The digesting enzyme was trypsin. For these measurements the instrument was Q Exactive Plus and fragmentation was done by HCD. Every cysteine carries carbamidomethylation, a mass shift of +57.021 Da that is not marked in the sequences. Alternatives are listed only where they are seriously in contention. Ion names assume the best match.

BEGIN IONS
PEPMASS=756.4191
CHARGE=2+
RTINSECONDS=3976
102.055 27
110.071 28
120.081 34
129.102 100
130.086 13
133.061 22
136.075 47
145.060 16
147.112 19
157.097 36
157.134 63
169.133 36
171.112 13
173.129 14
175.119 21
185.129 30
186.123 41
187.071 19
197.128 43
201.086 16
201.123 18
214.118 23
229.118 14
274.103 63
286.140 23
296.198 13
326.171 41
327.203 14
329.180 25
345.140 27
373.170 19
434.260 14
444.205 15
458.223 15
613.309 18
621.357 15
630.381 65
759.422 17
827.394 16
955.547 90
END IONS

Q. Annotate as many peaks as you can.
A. 147.11 -> y1 +K | 434.26 -> y4 +VST | 630.38 -> y6 +PV | 759.42 -> y7 +E | 955.55 -> y9 +PV | 185.13 -> b2 +AI | 329.18 -> b4 +SG | 458.22 -> b5 +E | 129.10 -> y1-H2O | 130.09 -> y1-NH3 | 157.13 -> a2 | 274.10 -> SGE internal | 286.14 -> GEV internal | 296.20 -> VPV internal | 326.17 -> EVP internal | 373.17 -> SGEV internal | 621.36 -> PVEPVV internal | 102.06 -> imm(E)

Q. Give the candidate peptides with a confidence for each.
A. AISGEVPVEPVVSTK
Match probability: 99%
Close rivals: nothing close

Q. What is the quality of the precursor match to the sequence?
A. Theory gives m/z 756.4194; the error is then -0.4 ppm.